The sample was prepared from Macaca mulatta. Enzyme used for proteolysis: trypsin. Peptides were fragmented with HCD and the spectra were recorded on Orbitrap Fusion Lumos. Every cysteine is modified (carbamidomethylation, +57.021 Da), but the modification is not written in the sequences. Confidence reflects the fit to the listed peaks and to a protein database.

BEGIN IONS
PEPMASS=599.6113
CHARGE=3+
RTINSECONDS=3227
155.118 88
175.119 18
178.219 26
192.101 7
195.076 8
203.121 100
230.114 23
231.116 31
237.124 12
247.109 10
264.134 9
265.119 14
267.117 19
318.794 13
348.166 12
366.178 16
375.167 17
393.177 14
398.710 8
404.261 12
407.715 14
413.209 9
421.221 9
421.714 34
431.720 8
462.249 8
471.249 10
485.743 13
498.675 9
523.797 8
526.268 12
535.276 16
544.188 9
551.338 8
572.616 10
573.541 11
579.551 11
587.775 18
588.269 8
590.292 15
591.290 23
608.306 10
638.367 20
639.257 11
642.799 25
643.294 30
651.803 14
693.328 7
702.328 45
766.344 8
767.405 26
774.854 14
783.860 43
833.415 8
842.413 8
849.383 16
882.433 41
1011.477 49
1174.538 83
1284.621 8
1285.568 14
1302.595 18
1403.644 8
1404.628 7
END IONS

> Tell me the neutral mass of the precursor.
Using (m/z − 1.00728) × 3, the mass is 1795.812 Da.

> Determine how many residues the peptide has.
14 residues long.

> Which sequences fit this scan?
1. VMYTQYEDESFTKR (99%)

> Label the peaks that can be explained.
175.119: y1, 203.121: a2, 230.114: int. TQ, 231.116: b2, 237.124: int. YT-28, 247.109: int. YT-18, 265.119: int. YT, 375.167: int. YTQ-18, 393.177: int. YTQ, 404.261: y3, 587.775: y9(2+), 638.367: y5, 642.799: y10-18(2+), 643.294: y10-17(2+), 651.803: y10(2+), 693.328: y11-18(2+), 702.328: y11(2+), 767.405: y6, 774.854: y12-18(2+), 783.860: y12(2+), 849.383: y13(2+), 882.433: y7, 1011.477: y8, 1174.538: y9, 1285.568: y10-17, 1302.595: y10, 1403.644: y11